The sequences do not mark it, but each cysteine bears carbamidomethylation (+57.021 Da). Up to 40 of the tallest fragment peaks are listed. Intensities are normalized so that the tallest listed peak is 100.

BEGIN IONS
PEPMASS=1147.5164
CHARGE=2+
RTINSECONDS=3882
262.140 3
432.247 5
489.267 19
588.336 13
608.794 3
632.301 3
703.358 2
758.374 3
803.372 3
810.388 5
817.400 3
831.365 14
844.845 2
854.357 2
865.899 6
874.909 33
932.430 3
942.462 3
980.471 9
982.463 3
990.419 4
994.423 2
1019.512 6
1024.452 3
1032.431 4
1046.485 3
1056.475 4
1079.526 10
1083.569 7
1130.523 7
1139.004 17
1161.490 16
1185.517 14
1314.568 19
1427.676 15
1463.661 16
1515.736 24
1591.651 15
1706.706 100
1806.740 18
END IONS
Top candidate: AMEVDERPQEEYNDVGGLDK (0.99)
Intensity explained: 70% | Backbone bonds with an ion: 14 of 19 | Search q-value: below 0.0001
Fragment ions:
y2 262.140
y4 432.247
y5 489.267
y6 588.336
y7 703.358
a7 803.372
y14 2+ 810.388
y8 817.400
b7 831.365
b14-H2O 2+ 844.845
y15-H2O 2+ 865.899
y15 2+ 874.909
y16 2+ 932.430
y9 980.471
y18 2+ 1046.485
b9 1056.475
precursor-NH3 2+ 1139.004
b10 1185.517
b11 1314.568
y13 1463.661
b13 1591.651
b14 1706.706

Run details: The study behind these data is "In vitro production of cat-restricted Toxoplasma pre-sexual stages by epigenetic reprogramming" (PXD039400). The study covers Homo sapiens and Toxoplasma gondii RH. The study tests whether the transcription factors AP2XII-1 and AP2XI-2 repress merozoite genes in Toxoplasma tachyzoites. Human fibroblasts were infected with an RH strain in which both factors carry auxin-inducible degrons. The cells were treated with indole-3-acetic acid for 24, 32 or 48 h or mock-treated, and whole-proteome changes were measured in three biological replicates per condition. Sample conditions: strain: RH AP2XII-1 mAID / AP2XI-2 mAID; material: infected human foreskin fibroblast cells; genotype: AP2XII-1 and AP2XI-2 conditional double knockdown (auxin-inducible degron); treatment: indole-3-acetic acid (AP2 depletion); time: 48 h; medium: DMEM with 10% fetal bovine serum. The proteins underwent trypsin digestion. The data come from Q Exactive HF.